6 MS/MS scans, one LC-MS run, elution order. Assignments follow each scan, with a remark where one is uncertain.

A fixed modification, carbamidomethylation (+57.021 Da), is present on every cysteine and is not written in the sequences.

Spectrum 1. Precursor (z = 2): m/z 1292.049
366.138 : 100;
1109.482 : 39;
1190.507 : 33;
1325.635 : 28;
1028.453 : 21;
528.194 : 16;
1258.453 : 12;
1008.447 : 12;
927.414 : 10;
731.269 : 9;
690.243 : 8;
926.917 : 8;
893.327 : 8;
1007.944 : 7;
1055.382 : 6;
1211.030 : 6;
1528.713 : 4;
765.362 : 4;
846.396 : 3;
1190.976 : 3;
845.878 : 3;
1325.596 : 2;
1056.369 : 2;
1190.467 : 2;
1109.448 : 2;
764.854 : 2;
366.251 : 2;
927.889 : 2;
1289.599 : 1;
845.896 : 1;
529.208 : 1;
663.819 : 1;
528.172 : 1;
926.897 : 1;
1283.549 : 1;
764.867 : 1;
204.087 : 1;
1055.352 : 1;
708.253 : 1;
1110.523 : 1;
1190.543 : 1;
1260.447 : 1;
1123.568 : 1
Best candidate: none found
Observed mass: 2582.083 Da

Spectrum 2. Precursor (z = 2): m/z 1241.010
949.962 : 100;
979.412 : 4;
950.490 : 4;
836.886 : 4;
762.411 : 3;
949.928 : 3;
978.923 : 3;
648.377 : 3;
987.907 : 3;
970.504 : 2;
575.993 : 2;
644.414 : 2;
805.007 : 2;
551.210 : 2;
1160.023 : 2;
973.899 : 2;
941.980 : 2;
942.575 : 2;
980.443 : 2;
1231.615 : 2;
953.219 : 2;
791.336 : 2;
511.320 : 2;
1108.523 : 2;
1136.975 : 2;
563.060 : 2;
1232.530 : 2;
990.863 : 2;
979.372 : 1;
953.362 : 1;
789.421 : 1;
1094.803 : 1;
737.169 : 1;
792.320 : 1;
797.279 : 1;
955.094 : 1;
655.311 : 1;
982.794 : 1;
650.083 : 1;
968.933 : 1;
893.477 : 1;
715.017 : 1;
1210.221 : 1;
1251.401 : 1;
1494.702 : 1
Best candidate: unidentified
Observed mass: 2480.005 Da

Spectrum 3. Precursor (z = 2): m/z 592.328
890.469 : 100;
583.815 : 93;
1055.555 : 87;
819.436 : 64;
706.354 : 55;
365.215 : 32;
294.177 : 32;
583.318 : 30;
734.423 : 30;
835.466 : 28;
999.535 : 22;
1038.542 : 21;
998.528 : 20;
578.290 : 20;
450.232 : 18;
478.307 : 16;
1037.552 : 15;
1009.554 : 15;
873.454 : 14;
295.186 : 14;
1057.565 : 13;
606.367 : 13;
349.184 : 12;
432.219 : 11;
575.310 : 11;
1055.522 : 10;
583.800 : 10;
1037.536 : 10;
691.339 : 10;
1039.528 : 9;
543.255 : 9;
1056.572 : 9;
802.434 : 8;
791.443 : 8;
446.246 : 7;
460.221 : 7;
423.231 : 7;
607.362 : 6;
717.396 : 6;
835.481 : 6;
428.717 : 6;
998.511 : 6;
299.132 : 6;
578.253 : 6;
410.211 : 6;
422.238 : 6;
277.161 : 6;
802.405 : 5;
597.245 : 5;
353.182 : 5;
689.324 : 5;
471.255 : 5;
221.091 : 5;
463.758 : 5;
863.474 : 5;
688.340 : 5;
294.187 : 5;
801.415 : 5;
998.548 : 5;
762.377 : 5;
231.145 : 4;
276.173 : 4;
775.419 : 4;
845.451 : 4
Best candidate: unassigned
Observed mass: 1182.641 Da

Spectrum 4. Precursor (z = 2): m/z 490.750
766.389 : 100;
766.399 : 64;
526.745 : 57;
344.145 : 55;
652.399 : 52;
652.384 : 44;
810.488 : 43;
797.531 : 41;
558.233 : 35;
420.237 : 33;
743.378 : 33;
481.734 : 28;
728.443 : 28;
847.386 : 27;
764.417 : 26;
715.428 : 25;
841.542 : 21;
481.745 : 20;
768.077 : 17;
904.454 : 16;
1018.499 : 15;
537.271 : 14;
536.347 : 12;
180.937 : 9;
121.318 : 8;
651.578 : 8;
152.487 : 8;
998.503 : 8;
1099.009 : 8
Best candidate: DVDDLIYK
Posterior probability: 55%
Observed mass: 979.485 Da
Peak labels:
766.389 : 100 unassigned;
766.399 : 64 y6+;
526.745 : 57 unassigned;
344.145 : 55 unassigned;
652.399 : 52 unassigned;
652.384 : 44 unassigned;
810.488 : 43 unassigned;
797.531 : 41 unassigned;
558.233 : 35 b5+;
420.237 : 33 unassigned;
743.378 : 33 unassigned;
481.734 : 28 unassigned;
728.443 : 28 unassigned;
847.386 : 27 unassigned;
764.417 : 26 unassigned;
715.428 : 25 unassigned;
841.542 : 21 unassigned;
481.745 : 20 p-H2O++;
768.077 : 17 unassigned;
904.454 : 16 unassigned;
1018.499 : 15 unassigned;
537.271 : 14 unassigned;
536.347 : 12 y4+;
180.937 : 9 unassigned;
121.318 : 8 unassigned;
651.578 : 8 unassigned;
152.487 : 8 unassigned;
998.503 : 8 unassigned;
1099.009 : 8 unassigned

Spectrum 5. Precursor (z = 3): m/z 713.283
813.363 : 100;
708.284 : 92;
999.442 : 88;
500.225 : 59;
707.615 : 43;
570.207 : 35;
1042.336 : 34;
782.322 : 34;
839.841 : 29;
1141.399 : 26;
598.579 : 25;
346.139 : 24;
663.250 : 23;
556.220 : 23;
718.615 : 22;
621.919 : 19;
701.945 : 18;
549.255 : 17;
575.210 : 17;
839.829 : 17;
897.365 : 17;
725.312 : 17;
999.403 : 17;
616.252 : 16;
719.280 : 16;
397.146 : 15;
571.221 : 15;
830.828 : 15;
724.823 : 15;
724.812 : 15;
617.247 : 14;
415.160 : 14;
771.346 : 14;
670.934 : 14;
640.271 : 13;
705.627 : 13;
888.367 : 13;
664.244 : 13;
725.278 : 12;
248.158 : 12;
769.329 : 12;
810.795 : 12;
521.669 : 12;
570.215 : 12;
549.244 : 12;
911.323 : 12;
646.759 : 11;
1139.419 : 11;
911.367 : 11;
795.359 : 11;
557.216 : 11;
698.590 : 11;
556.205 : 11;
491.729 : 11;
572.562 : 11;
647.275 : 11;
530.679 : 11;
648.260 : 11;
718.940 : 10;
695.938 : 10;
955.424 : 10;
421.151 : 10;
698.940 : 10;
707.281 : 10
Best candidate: not identified
Observed mass: 2136.827 Da

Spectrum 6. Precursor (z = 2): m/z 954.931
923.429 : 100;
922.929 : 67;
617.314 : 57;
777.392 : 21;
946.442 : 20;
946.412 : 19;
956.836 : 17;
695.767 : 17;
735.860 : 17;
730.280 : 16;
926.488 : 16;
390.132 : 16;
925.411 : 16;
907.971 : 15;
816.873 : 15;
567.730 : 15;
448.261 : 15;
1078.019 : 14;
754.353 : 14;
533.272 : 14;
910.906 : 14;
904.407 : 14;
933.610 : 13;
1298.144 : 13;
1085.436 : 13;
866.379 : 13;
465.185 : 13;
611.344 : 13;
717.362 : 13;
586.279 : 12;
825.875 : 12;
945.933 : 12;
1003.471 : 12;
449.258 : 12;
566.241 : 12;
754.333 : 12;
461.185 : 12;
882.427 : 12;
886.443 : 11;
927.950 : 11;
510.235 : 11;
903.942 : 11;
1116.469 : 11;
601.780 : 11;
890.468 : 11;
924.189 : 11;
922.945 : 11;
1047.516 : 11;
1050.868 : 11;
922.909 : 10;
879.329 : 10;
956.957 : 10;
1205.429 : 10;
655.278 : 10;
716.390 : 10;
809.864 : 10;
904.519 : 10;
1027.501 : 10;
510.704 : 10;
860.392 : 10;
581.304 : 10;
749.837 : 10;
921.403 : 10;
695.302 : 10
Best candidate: no confident match
Observed mass: 1907.847 Da

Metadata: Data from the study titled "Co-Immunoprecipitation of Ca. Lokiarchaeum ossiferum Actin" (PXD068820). The biological material was derived from Candidatus Lokiarchaeum ossiferum. Sample conditions: material: formaldehyde-crosslinked cell lysate; treatment: anti-Lokiactin antibody pull-down; extract: immunoprecipitation, on-bead digest. The peptides result from digestion with trypsin. The mass spectrometer was timsTOF HT.